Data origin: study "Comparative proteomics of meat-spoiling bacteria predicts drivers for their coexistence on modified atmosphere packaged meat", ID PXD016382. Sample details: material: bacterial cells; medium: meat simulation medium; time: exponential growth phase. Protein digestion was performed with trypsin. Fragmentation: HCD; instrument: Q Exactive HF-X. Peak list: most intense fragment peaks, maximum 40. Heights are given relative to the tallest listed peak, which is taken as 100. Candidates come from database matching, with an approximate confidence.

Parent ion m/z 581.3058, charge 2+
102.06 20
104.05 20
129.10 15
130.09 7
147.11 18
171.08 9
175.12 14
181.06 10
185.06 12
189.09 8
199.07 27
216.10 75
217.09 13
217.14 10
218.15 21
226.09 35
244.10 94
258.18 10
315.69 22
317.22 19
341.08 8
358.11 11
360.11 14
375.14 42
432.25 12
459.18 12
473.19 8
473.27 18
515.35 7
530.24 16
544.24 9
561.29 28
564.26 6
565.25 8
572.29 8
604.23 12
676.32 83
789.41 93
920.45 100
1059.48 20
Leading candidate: SESLDDALRR (confidence 0.90)
Molecular formula: C46H80N16O19; Calculated monoisotopic mass: 1160.5786 Da; Error: +15.9 ppm; Matched intensity: 14%; Backbone bonds with an ion: 4 of 9; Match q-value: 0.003; Protein: Small ribosomal subunit protein bS21 (rpsU, A0AB35G0Y4); Position in protein: 9-18; Organism: Leuconostoc gelidum; Order taken from the database: S1-E2, S3-D5, A7-R9
Fragment assignments:
102.06 20 E immonium
104.05 20 unassigned
129.10 15 unassigned
130.09 7 unassigned
147.11 18 unassigned
171.08 9 unassigned
175.12 14 y_1
181.06 10 unassigned
185.06 12 unassigned
189.09 8 a_2
199.07 27 b_2-H2O
216.10 75 unassigned
217.09 13 b_2
217.14 10 unassigned
218.15 21 unassigned
226.09 35 unassigned
244.10 94 unassigned
258.18 10 unassigned
315.69 22 y_5^2
317.22 19 unassigned
341.08 8 unassigned
358.11 11 unassigned
360.11 14 unassigned
375.14 42 unassigned
432.25 12 unassigned
459.18 12 unassigned
473.19 8 unassigned
473.27 18 y_8^2
515.35 7 y_4
530.24 16 unassigned
544.24 9 unassigned
561.29 28 unassigned
564.26 6 unassigned
565.25 8 unassigned
572.29 8 prec-H2O^2
604.23 12 unassigned
676.32 83 unassigned
789.41 93 unassigned
920.45 100 unassigned
1059.48 20 unassigned
Further peaks fit a co-eluting peptide: NEMIDEDVAK/2 at m/z 582.27, with y_1 147.11, y_2 218.15, b_2 244.10, y_3 317.22, b_3 375.14, y_4 432.25, y_5 561.29, y_6 676.32, y_7 789.41, y_8 920.45